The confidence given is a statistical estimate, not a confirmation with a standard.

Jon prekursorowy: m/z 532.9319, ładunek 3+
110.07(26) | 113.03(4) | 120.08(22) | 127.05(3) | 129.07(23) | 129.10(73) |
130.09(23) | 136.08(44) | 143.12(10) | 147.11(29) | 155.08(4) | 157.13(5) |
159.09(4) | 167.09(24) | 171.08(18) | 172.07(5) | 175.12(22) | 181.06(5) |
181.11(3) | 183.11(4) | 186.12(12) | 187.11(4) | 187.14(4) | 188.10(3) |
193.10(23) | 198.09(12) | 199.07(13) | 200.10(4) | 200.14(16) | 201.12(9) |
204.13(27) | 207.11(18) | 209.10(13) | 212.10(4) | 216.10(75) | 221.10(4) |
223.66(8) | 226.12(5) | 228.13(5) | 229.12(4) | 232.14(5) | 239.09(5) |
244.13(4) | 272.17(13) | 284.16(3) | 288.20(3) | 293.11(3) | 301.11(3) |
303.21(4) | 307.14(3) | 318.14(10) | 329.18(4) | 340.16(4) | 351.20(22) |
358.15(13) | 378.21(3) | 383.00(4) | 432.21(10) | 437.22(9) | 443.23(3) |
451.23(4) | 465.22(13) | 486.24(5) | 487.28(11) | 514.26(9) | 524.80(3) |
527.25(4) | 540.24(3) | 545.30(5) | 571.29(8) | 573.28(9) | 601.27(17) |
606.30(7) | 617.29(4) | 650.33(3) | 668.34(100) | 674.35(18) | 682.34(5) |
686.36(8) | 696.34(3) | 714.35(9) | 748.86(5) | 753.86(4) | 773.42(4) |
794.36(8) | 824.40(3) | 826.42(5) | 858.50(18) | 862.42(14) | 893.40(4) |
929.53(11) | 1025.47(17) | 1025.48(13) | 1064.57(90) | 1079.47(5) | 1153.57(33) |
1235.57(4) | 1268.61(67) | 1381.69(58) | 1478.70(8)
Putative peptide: TNLDKYH[Carbamidomethyl]PGYFGK (0.90)
Calculated monoisotopic mass: 1595.7732 Da | Intensity explained: 59% | Source protein: Large ribosomal subunit protein uL15 (BJF96_g8253, A0A2J8FAG5) | Measured neutral mass: 1595.774 Da | Residues the ladder does not order: T1-N2
Ions assigned: [(110.07, "imm. H"), (120.08, "imm. F"), (129.10, "y1-H2O"), (130.09, "y1-NH3"), (136.08, "imm. Y"), (147.11, "y1"), (155.08, "int. PG"), (186.12, "y2-H2O"), (187.11, "y2-NH3"), (188.10, "a2"), (198.09, "b2-H2O"), (199.07, "b2-NH3"), (200.14, "int. NL-CO"), (201.12, "int. LD-CO"), (204.13, "y2"), (216.10, "b2"), (228.13, "int. NL"), (229.12, "int. LD"), (244.13, "int. DK"), (318.14, "int. PGY"), (329.18, "b3"), (351.20, "y3"), (358.15, "int. YH[Carbamidomethyl]"), (465.22, "b7++"), (486.24, "int. KYH[Carbamidomethyl]"), (514.26, "y4"), (527.25, "p-NH3+++"), (571.29, "y5"), (601.27, "int. DKYH[Carbamidomethyl]"), (668.34, "y6"), (682.34, "y11-H2O++"), (862.42, "y7"), (1025.48, "y8"), (1153.57, "y9"), (1268.61, "y10"), (1381.69, "y11"), (1478.70, "y12-NH3")]

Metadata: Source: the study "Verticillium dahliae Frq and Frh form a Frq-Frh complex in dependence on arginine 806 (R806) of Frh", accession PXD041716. Source species: Verticillium dahliae JR2. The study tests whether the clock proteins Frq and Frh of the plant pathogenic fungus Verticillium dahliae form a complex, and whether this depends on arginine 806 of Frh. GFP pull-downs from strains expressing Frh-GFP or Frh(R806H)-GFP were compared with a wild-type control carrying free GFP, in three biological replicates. The sample: strain: JR2; material: mycelium; medium: simulated xylem medium; time: 2 days; extract: GFP pull-down eluate. Proteins were proteolysed with trypsin. Which instrument? Q Exactive HF. The software merged each recognised isotope cluster into one peak at charge 1.